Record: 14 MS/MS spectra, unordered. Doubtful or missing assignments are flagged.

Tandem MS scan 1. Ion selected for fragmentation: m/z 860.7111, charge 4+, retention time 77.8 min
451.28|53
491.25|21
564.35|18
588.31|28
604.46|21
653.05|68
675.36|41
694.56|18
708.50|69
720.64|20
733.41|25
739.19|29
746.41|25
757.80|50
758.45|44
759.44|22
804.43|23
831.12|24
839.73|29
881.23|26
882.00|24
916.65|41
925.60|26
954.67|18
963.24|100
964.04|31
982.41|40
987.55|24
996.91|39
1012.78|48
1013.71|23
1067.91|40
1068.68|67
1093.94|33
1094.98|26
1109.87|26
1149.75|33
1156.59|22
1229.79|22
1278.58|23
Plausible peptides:
  [TMTpro]-EAASSALSSLGHVYTAIGDYPNALASHK[TMTpro] picked at isotope +1 (99%)
Molecular formula: C140[13C]14H242N36[15N]4O48
Order not shown by the fragments: E1-L10, T15-A16, G18-D19, P21-L24
Ion assignments: y1 451.28, y2 588.31, y9^2 653.05, y3 675.36, b12^2 708.50, y11^2 739.19, y4 746.41, b13^2 757.80, b14^2 839.73, b15-H2O^2 or y14^2 881.23, b16^2 925.60, y15^2 963.24, b17^2 982.41, b27^3 996.91, y16^2 1012.78, b19^2 1067.91, y18^2 1109.87, b20^2 1149.75, b11 1278.58

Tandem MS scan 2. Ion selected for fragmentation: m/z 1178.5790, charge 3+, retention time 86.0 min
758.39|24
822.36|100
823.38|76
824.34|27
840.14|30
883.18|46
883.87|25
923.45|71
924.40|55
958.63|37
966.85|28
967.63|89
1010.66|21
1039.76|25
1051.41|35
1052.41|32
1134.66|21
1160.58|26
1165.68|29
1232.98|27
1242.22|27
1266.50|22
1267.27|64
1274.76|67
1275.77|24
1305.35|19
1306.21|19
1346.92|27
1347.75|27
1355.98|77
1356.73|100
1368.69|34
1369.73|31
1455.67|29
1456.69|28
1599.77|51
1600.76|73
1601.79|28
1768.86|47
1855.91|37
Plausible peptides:
  [TMTpro]-VASSSSGNNFLSGSPASPMGDILQTPQFQM[Oxidation]R picked at isotope +2 (80%)
Ion assignments: y6 822.36, b15-H2O^2 840.14, y15^2 883.18, y7 923.45, y17^2 966.85, y18^2 1010.66, y8 1051.41, b24^2 1305.35, b25-H2O^2 or y25-NH3^2 1346.92, b25^2 1355.98, b11 1368.69, b11 isotope 1369.73, b12 1455.67, b12 isotope 1456.69, b14 1599.77

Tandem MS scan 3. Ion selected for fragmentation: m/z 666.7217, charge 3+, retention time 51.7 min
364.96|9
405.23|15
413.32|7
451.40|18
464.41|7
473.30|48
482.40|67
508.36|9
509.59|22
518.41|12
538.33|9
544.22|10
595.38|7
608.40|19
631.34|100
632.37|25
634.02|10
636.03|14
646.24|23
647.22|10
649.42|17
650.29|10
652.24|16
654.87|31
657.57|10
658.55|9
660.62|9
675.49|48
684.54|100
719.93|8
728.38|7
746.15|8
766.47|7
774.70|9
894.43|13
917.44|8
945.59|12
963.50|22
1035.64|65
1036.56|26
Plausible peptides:
  [TMTpro]-SPAAPPPLPT[Dehydrated]TSSGK[TMTpro] (70%)
  [TMTpro]-SPAAPPPLPTTS[Dehydrated]SGK[TMTpro] (10%)
  [TMTpro]-SPAAPPPLPTT[Dehydrated]SSGK[TMTpro] (5%)
Ion assignments, taking the likeliest candidate: b6^2 413.32, y1 451.40, y7-H2O^2 473.30, y7^2 482.40, y2 508.36, b8-H2O^2 509.59, b8^2 518.41, y3 595.38, b10^2 608.40, b4 631.34, b4 isotope 632.37, y10^2 636.03, y11-H2O^2 675.49, y11^2 684.54, y12^2 719.93, b5 728.38, b13^2 746.15, y5-NH3 766.47, b14^2 774.70, y7 963.50, b8 1035.64, b8 isotope 1036.56

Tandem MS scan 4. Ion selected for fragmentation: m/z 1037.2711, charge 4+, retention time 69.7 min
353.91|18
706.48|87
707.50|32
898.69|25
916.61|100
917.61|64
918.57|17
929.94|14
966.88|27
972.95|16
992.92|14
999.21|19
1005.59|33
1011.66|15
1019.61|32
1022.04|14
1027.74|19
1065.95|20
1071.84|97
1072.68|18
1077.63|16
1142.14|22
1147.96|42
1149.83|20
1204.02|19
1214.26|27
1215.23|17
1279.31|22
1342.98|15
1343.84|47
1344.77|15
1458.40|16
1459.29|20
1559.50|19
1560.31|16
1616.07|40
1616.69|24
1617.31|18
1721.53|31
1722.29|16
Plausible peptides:
  [TMTpro]-AEVTEEVEDGK[TMTpro]EEDEEEETENSLPIPASK[TMTpro] picked at isotope +1 (70%)
  [TMTpro]-AEVTEEVEDGK[TMTpro]EEDEEEETEN[Deamidated]SLPIPASK[TMTpro] (10%)
Ion assignments, taking the likeliest candidate: y4^2 353.91, y4 706.48, y4 isotope 707.50, b11^2 or y6-H2O 898.69, y6 916.61, y6 isotope 917.61, y7-H2O 1011.66, b13^2 1027.74, y25^3 1147.96, b15^2 1149.83, b16^2 1214.26, b18^2 1342.98, b20^2 1458.40

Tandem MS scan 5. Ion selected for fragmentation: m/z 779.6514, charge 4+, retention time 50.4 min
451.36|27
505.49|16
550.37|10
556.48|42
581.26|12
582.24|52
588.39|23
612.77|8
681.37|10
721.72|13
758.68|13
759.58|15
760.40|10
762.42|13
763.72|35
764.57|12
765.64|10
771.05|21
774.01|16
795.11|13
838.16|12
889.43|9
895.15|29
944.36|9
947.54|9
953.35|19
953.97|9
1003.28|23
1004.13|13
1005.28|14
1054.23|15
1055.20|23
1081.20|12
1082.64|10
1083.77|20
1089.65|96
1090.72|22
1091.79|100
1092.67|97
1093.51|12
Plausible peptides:
  [TMTpro]-GPAVEGGHVN[Deamidated]M[Oxidation]AFSQSNPPSELHK[TMTpro] (50%)
  [TMTpro]-GPAVEGGHVNM[Oxidation]AFSQSN[Deamidated]PPSELHK[TMTpro] (10%)
Ion assignments, taking the likeliest candidate: y1 451.36, b8^2 505.49, y7^2 556.48, y2 588.39, b12^2 721.72, b13^2 795.11, y12^2 838.16, b17^2 1003.28, y16^2 1054.23

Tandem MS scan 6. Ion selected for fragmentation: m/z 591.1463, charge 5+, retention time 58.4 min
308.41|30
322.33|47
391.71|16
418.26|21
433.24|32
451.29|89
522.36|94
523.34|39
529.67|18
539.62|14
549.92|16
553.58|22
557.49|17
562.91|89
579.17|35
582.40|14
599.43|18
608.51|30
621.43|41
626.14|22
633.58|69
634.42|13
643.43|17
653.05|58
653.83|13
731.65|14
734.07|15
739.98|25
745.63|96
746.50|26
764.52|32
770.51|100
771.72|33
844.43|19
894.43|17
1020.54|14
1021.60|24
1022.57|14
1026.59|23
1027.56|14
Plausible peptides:
  [TMTpro]-QPIPVASHAVGQPVSTGGQTLVAK[TMTpro] picked at isotope +1 (99%)
Molecular formula: C119[13C]14H222N32[15N]4O38
Order not shown by the fragments: P2-I3, P4-V10, G11-Q12, P13-V14, S15-G17, G18-Q19, T20-L21
Ion assignments: y5^2 418.26, b1 433.24, y1 451.29, y2 522.36, y2 isotope 523.34, y3 621.43, y10^2 633.58, b3 643.43, b10^2 653.05, y12^2 731.65, b12^2 745.63, y7 1020.54

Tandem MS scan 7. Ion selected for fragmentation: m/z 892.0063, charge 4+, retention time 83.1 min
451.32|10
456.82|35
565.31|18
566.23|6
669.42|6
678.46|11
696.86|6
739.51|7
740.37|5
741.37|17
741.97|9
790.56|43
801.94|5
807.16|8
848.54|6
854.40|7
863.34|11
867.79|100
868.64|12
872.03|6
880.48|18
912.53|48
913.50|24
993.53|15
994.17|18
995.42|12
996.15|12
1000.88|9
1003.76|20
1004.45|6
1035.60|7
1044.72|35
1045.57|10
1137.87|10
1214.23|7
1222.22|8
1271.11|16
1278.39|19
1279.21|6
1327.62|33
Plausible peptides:
  [TMTpro]-QGS[Phospho]FTIEK[TMTpro]PSPNIPIELIPHINK[TMTpro] (60%)
  [TMTpro]-QGSFT[Phospho]IEK[TMTpro]PSPNIPIELIPHINK[TMTpro] (25%)
Ion assignments, taking the likeliest candidate: y1 451.32, y5^2 456.82, y2 565.31, y2 isotope 566.23, y3 678.46, y10^2 739.51, b8-H3PO4^2 741.37, b8^2 790.56, y16^3 807.16, precursor-H3PO4^4 867.79, y5 912.53, y5 isotope 913.50, y15^2 993.53, b13-H3PO4^2 or b21-NH3^3 995.42, b21^3 1000.88, b13-H2O^2 1035.60, b13^2 1044.72, b16^2 1214.23, b17^2 1271.11, b18-H3PO4^2 1278.39, b18^2 1327.62

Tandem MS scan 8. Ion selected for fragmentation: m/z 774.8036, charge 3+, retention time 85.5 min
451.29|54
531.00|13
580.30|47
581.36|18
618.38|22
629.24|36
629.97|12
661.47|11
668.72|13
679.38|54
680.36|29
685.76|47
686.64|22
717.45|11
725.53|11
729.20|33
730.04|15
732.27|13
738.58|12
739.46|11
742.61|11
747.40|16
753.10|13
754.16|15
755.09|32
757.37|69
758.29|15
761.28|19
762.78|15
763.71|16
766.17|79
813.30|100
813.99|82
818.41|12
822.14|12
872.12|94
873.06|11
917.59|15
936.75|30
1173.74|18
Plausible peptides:
  [TMTpro]-VSLQQSPLVLSSVVEK[TMTpro] picked at isotope +1 (75%)
Ion assignments: y1 451.29, y2 580.30, y2 isotope 581.36, b9^2 629.24, y3-H2O 661.47, y3 679.38, y3 isotope 680.36, b10^2 685.76, b11^2 729.20, b4 732.27, b12-H2O^2 763.71, b13^2 822.14

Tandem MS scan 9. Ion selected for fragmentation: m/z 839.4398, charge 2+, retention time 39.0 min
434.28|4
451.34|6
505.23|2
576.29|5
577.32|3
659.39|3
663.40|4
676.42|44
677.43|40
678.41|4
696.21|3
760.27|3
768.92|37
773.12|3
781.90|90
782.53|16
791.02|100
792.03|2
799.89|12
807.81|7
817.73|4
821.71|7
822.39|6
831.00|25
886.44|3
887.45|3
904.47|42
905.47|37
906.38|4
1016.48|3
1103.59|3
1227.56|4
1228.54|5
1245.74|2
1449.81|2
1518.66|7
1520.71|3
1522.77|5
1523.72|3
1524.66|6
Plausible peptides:
  [TMTpro]-EAASGTT[Phospho]PQK[TMTpro] (85%)
  [TMTpro]-EAAS[Phospho]GTTPQK[TMTpro] (5%)
Molecular formula: C56[13C]14H119N14[15N]4O26P
Order not shown by the fragments: E1-A2, G5-T7, P8-Q9
Ion assignments, taking the likeliest candidate: y1 451.34, b2 505.23, b3 576.29, y3-NH3 659.39, b4 663.40, y3 676.42, b7-H3PO4 904.47

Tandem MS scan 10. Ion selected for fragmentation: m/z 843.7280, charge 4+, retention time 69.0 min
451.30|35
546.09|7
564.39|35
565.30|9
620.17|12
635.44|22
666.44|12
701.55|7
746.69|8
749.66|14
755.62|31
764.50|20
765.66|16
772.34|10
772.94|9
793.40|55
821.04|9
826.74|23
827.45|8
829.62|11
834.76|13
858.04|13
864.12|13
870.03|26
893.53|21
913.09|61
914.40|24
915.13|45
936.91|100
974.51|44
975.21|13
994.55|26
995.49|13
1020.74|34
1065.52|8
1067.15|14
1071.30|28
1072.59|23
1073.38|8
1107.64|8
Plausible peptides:
  [TMTpro]-GK[TMTpro]PSIFYQQGLPDSHLTEEALK[TMTpro] picked at isotope +1 (99%)
Molecular formula: C135[13C]21H247N31[15N]6O44
Order not shown by the fragments: G1-F6, Q8-L11, P12-D13, S14-H15
Ion assignments: y1 451.30, y2 564.39, y2 isotope 565.30, b6^2 620.17, y3 635.44, y9^2 666.44, b7^2 701.55, b15^3 755.62, y4 764.50, y11^2 772.34, b16^3 793.40, b18^3 870.03, y5 893.53, b11^2 914.40, b20^3 936.91, b21^3 974.51, y6 994.55, y6 isotope 995.49, b13^2 1020.74, y16^2 1067.15, y7 1107.64

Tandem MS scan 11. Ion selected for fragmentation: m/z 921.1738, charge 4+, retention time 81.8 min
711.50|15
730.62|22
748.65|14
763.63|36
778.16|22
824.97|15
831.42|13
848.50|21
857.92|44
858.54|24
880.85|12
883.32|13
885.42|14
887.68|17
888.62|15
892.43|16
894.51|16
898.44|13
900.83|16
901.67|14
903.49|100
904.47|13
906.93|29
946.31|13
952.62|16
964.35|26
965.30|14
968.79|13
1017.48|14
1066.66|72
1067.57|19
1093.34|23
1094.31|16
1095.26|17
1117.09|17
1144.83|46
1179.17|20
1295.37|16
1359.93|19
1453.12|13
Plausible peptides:
  [TMTpro]-EDMAALEK[TMTpro]DYEEVGVDSVEGEGEEEGEE (90%)
Molecular formula: C141[13C]14H239N31[15N]4O65S
Order not shown by the fragments: E1-E11, E12-V13, D16-V18, G20-E21, G22-E28
Ion assignments: y7 778.16, y9-H2O 946.31, b11^2 952.62, y9 964.35, y9 isotope 965.30, b13^2 1066.66, y10 1093.34, y10 isotope 1094.31, b14^2 1095.26, b15^2 1144.83, b18^2 1295.37, b19^2 1359.93, b21^2 1453.12

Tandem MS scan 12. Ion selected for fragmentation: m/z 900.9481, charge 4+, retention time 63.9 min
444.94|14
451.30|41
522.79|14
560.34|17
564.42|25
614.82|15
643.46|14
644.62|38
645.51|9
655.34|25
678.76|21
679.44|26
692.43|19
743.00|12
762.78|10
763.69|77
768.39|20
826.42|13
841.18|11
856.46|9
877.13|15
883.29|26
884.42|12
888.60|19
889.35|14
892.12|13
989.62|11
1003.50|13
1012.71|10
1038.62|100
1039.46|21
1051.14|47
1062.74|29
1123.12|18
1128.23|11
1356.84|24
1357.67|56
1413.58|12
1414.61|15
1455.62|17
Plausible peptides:
  [TMTpro]-SHVEDGDIAGAPASS[Phospho]PEAPPAEQDPVQLK[TMTpro] (70%)
  [TMTpro]-SHVEDGDIAGAPAS[Phospho]SPEAPPAEQDPVQLK[TMTpro] (15%)
Ion assignments, taking the likeliest candidate: y5^2 444.94, y1 451.30, b7^2 522.79, y2 564.42, b9^2 614.82, b10^2 643.46, b11^2 678.76, y3 692.43, y11^2 763.69, b15-H3PO4^2 841.18, y5 888.60, b18-H3PO4^2 989.62, b18^2 1038.62, y18^2 1123.12, b26^2 1455.62

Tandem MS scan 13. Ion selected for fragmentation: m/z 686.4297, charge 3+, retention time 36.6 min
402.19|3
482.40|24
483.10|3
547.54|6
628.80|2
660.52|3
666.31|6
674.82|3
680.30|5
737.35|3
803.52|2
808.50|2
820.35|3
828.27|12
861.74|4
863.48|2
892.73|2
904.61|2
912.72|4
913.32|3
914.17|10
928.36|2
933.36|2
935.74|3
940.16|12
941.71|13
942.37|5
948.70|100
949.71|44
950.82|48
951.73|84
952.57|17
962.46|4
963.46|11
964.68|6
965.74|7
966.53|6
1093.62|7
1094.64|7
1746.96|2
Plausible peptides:
  [TMTpro]-K[TMTpro]QLDK[TMTpro]EQVR picked at isotope +1 (95%)
Molecular formula: C72[13C]21H161N19[15N]6O25
Order not shown by the fragments: Q2-D4, K5-E6, Q7-V8
Ion assignments: y3 402.19, y5^2 482.40, b4^2 547.54, y8^2 660.52, precursor-H2O^3 680.30, b1 737.35, b6^2 828.27, b8^2 941.71, a3 950.82, y5 963.46, b4 1093.62

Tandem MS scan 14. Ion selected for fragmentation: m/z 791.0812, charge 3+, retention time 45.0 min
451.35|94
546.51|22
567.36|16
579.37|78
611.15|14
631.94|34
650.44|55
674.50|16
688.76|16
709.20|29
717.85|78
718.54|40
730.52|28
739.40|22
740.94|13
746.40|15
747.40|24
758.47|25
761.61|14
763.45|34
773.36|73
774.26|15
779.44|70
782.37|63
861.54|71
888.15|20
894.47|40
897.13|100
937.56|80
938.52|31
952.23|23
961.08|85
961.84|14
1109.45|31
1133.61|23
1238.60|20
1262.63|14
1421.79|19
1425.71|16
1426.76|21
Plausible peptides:
  K[TMTpro]PDYEPVENTDEAQK[TMTpro] (90%)
  [TMTpro]-KPDYEPVENTDEAQK[TMTpro] (5%)
Molecular formula: C91[13C]14H165N21[15N]4O36
Order not shown by the fragments: K1-Y4, P6-V7
Ion assignments, taking the likeliest candidate: y1 451.35, y7-H2O^2 546.51, b7^2 567.36, y2 579.37, b8^2 631.94, y3 650.44, b9^2 688.76, y10^2 717.85, b10-H2O^2 730.52, b10^2 739.40, y4 779.44, y11^2 782.37, b12^2 861.54, b13-H2O^2 888.15, y5 894.47, b13^2 897.13, b5 937.56, b5 isotope 938.52, b14-H2O^2 952.23, b14^2 961.08, y7 1109.45, b7 1133.61, y8 1238.60, b8 1262.63

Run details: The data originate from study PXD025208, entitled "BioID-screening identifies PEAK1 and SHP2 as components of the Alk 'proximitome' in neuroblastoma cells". The sample under study is from Homo sapiens. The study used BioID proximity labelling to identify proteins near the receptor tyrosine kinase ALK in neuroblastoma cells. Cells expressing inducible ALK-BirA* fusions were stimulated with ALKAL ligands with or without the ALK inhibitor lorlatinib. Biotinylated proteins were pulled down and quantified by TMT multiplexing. Conditions of this sample: strain: neuroblastoma cell line expressing inducible ALK-BirA*; material: cells; extract: streptavidin pull-down of biotinylated proteins. Protease for the digest: trypsin. Instrument used: Orbitrap Fusion Lumos. Fragmentation used: CID. Low-resolution MS/MS; allow 0.5 m/z on fragment masses.